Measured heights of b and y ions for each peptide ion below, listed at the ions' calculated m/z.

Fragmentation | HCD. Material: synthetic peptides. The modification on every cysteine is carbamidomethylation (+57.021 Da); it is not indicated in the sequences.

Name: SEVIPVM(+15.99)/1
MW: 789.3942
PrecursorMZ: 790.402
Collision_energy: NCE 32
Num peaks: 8
166.05 57 y1
217.08 10 b2
265.12 100 y2
316.15 10 b3
362.17 10 y3
429.23 17 b4
526.29 60 b5
625.36 32 b6

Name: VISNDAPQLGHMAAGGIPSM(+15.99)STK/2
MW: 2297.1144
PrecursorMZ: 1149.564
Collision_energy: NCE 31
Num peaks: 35
147.11 7 y1
213.16 8 b2
248.16 7 y2
335.19 15 y3
482.23 6 y4
529.26 6 b5
569.26 7 y5
600.30 13 b6
652.31 3 y13^2
666.31 100 y6
697.35 3 b7
779.40 3 y7
825.41 5 b8
836.42 6 y8
849.92 33 y17^2
885.44 15 y18^2
893.44 16 y9
938.49 5 b9
964.48 11 y10
995.52 3 b10
999.97 3 y20^2
1035.51 15 y11
1043.49 10 y21^2
1132.57 22 b11
1166.55 9 y12
1263.61 10 b12
1303.61 7 y13
1334.65 9 b13
1360.63 12 y14
1405.69 9 b14
1462.71 5 b15
1473.72 4 y15
1519.73 8 b16
1632.82 25 b17
1698.83 13 y17

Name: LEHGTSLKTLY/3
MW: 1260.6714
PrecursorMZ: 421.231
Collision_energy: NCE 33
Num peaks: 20
182.08 100 y1
190.60 4 b3^2
243.13 9 b2
295.17 10 y2
380.19 27 b3
396.21 3 y3
433.74 2 b8^2
437.21 9 b4
484.26 16 b9^2
510.28 6 y9^2
524.31 32 y4
538.26 13 b5
540.81 3 b10^2
574.80 2 y10^2
625.29 23 b6
637.39 6 y5
724.42 3 y6
738.38 17 b7
866.47 7 b8
882.49 3 y8

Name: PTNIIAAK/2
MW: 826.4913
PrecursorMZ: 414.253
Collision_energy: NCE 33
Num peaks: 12
147.11 68 y1
199.11 33 b2
218.15 55 y2
289.19 97 y3
313.15 60 b3
402.27 68 y4
426.23 55 b4
515.36 21 y5
539.32 16 b5
610.36 6 b6
629.40 62 y6
730.45 100 y7

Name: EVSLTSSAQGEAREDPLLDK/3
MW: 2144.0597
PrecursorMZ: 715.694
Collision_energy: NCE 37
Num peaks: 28
147.11 43 y1
229.12 31 b2
262.14 76 y2
316.15 14 b3
375.22 53 y3
488.31 10 y4
528.79 2 y9^2
530.28 2 b5
585.36 100 y5
621.82 6 y11^2
685.85 6 y12^2
721.37 10 y13^2
764.88 14 y14^2
808.40 29 y15^2
829.43 2 y7
858.92 27 y16^2
915.47 2 y17^2
958.98 7 y18^2
985.53 2 y8
1056.57 13 y9
1185.61 5 y10
1242.63 28 y11
1370.69 9 y12
1441.73 6 y13
1528.76 6 y14
1615.79 3 y15
1716.84 3 y16
1770.85 4 b17

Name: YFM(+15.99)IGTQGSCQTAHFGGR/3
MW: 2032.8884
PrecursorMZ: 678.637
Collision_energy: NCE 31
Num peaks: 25
175.12 13 y1
232.14 4 y2
287.15 3 y5^2
289.16 42 y3
311.14 30 b2
436.23 54 y4
458.17 69 b3
517.24 9 y9^2
560.75 11 y10^2
571.26 2 b4
573.29 55 y5
589.26 35 y11^2
644.33 39 y6
653.29 15 y12^2
703.82 34 y13^2
732.33 100 y14^2
745.37 37 y7
788.87 51 y15^2
862.39 29 y16^2
873.43 25 y8
1033.46 22 y9
1120.50 13 y10
1177.52 48 y11
1305.58 8 y12
1463.64 4 y14

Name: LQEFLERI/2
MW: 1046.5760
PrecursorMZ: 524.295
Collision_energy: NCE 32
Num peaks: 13
132.10 2 y1
242.15 27 b2
288.20 7 y2
339.20 2 y5^2
371.19 6 b3
417.25 13 y3
458.75 17 b7^2
467.75 2 y7^2
530.33 16 y4
677.40 34 y5
806.44 100 y6
916.49 1 b7
934.50 13 y7

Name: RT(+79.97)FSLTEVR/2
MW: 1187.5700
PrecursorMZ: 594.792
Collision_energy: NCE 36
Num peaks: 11
175.12 46 y1
274.19 100 y2
338.12 13 b2
403.23 2 y3
504.28 6 y4
572.22 1 b4
617.36 6 y5
704.39 13 y6
851.46 34 y7
915.40 4 b7
1014.47 2 b8

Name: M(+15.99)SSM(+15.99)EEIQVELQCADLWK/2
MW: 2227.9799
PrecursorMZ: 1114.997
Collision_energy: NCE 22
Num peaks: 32
147.11 7 y1
235.07 6 b2
322.11 2 b3
333.19 26 y2
446.28 14 y3
469.14 9 b4
561.30 16 y4
598.18 15 b5
632.34 14 y5
727.23 31 b6
792.37 42 y6
840.31 55 b7
920.43 38 y7
954.45 5 y15^2
968.37 35 b8
997.96 18 y16^2
1033.51 45 y8
1067.44 59 b9
1162.56 100 y9
1196.48 30 b10
1261.62 49 y10
1309.57 22 b11
1389.68 85 y11
1437.62 15 b12
1502.77 34 y12
1597.65 3 b13
1631.81 16 y13
1668.69 5 b14
1760.85 7 y14
1783.72 6 b15
1896.80 11 b16
1907.89 3 y15

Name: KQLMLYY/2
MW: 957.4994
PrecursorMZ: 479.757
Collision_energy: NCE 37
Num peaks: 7
182.08 100 y1
257.16 8 b2
345.14 22 y2
370.24 19 b3
501.29 31 b4
614.37 47 b5
777.43 8 b6

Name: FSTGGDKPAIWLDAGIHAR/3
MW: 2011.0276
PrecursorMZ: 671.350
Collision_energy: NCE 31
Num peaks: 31
175.12 22 y1
192.11 5 y3^2
235.11 20 b2
246.16 7 y2
277.16 6 y5^2
312.68 13 y6^2
370.20 9 y7^2
383.21 18 y3
426.74 11 y8^2
496.30 6 y4
519.78 8 y9^2
553.32 40 y5
580.79 6 b11^2
624.36 59 y6
637.33 3 b12^2
660.36 4 y12^2
693.32 3 b7
724.41 6 y13^2
739.38 100 y7
810.44 5 y15^2
838.95 14 y16^2
852.47 49 y8
861.41 12 b9
889.47 26 y17^2
932.99 18 y18^2
974.49 33 b10
1038.55 32 y9
1151.63 3 y10
1160.57 11 b11
1222.67 5 y11
1319.72 26 y12